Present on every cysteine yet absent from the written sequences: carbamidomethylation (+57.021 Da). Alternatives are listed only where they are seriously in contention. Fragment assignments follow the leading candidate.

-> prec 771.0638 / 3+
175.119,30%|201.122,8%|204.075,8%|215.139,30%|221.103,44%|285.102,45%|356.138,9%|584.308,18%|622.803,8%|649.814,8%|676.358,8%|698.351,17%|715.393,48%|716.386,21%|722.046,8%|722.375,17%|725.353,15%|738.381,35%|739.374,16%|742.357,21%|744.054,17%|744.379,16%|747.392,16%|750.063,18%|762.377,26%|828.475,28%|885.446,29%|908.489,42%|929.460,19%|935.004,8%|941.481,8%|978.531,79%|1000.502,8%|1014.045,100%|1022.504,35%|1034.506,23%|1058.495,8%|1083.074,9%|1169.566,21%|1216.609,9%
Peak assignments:
1014.05	y19 2+
978.53	y18 2+
715.39	y6
285.10	b2
221.10	b2-CH4SO
175.12	y1
828.48	y7
1169.57	b11
742.36	b14 2+
698.35	y6-NH3
356.14	b3
935.00	y17 2+
Best hit: M(+15.99)HASFIRPGGVAQDLPLGLCR
Confidence in the match: 0.90
Lower-ranked matches: n/a
Modified residues: oxidation on M1 | Chemical formula: C100H163N31O28S2 | Calculated monoisotopic mass: 2310.1725 Da | Precursor mass error: -1.3 ppm | Share of listed intensity explained: 48% | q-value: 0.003 | Neutral mass: 2310.170 Da | Order not shown by the fragments: M1-H2, F5-V11, A12-D14, P16-C20

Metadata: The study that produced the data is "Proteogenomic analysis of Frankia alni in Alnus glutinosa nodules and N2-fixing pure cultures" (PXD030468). Experimental condition: organism: Frankia alni; strain: ACN14a. Proteolysis was carried out with trypsin. Measurements were performed with Q Exactive HF as the instrument.